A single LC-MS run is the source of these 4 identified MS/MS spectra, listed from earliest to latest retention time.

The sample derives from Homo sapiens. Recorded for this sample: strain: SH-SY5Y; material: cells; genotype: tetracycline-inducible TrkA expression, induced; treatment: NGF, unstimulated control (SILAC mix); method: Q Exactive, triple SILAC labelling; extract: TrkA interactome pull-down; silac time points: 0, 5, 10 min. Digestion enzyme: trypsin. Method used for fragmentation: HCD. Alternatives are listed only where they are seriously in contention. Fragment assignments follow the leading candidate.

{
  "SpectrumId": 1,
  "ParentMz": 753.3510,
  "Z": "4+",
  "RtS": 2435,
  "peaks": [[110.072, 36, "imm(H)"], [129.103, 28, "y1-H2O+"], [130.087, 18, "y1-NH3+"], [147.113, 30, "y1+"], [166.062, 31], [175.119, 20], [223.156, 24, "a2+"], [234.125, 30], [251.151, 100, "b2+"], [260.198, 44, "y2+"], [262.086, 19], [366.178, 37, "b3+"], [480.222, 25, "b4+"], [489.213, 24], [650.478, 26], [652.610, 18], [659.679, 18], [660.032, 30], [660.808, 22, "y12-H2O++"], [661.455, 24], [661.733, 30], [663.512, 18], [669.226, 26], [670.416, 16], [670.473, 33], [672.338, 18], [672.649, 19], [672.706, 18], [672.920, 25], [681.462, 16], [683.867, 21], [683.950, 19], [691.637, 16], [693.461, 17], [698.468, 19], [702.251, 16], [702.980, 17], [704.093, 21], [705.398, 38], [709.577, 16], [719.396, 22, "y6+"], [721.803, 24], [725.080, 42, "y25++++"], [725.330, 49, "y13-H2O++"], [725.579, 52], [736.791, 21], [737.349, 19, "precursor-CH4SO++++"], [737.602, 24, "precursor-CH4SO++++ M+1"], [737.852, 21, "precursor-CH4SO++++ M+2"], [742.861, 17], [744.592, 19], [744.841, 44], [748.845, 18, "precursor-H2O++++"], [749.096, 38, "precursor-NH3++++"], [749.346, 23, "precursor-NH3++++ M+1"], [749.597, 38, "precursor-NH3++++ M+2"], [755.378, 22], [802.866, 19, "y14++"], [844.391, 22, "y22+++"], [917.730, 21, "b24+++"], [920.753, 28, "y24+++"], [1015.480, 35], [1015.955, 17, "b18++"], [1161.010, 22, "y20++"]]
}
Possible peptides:
1. LHDNPLTDENKEHEADTANM(ox)SDKELK	0.90
Intensity explained: 47%
Bonds covered: 10 of 25

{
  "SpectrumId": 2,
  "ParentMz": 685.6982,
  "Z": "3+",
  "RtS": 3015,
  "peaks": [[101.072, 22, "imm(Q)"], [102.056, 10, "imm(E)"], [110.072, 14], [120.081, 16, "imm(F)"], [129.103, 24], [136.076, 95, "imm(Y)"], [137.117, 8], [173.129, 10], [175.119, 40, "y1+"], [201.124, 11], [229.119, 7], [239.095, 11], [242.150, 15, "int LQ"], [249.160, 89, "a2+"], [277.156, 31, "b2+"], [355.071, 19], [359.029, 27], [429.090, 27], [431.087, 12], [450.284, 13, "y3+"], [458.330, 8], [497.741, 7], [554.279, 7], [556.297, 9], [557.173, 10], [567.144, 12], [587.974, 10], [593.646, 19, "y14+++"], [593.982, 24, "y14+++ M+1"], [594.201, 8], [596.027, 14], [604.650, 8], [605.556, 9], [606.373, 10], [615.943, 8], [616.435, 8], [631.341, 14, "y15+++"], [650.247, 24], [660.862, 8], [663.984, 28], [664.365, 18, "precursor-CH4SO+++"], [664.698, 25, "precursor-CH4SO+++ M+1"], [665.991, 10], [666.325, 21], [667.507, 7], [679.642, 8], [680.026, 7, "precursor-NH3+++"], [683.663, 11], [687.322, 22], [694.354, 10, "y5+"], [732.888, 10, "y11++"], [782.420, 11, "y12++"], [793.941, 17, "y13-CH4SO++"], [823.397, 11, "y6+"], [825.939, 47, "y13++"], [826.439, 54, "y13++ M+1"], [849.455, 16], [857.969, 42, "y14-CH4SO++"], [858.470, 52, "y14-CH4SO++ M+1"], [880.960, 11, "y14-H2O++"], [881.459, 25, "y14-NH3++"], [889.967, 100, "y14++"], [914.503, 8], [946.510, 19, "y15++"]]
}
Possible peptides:
1. YLQSVRPLM(ox)KEEDFKR	0.99
Intensity explained: 65%
Bonds covered: 9 of 15

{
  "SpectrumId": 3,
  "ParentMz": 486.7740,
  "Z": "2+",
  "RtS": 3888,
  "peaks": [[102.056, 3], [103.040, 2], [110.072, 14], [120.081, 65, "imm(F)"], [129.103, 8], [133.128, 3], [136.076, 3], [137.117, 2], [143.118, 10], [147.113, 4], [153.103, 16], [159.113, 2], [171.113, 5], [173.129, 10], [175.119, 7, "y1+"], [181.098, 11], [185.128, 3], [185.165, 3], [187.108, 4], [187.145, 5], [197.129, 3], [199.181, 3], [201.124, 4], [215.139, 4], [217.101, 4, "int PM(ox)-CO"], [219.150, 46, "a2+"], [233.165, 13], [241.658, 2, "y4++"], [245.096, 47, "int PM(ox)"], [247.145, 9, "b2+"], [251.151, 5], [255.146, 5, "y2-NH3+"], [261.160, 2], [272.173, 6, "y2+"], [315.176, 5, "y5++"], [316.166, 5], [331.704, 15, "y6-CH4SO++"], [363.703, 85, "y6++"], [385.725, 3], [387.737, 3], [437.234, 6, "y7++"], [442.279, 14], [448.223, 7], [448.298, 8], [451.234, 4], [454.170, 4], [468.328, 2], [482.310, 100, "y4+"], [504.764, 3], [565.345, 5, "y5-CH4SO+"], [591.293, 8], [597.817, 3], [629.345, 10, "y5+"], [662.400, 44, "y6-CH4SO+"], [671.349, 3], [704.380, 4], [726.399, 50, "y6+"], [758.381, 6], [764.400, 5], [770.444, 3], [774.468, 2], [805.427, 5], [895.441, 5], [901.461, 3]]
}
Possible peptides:
1. VFPM(ox)PLPR	0.99
Intensity explained: 68%
Bonds covered: 6 of 7

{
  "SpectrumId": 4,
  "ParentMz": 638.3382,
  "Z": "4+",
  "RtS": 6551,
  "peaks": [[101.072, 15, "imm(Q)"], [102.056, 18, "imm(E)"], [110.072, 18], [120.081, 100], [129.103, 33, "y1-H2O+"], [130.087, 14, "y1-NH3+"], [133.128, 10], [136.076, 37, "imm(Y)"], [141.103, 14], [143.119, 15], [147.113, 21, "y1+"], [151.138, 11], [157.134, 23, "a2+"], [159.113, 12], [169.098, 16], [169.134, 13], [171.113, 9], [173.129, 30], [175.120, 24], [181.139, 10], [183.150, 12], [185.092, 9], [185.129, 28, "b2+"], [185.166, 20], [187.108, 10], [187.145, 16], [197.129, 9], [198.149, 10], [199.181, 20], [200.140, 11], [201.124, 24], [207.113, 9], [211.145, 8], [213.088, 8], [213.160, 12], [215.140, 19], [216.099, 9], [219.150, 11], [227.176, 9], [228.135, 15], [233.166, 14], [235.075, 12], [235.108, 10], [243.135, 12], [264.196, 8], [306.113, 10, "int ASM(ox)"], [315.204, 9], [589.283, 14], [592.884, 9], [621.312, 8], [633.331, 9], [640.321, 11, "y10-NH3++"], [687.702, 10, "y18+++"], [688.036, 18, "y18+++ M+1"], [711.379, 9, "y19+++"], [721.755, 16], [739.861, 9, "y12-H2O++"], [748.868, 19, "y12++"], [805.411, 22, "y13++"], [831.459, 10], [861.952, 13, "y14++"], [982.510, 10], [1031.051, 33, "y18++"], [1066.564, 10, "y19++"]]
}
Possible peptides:
1. IASM(ox)APGALLLEAQKEYEKESQK	0.90
Intensity explained: 35%
Bonds covered: 7 of 22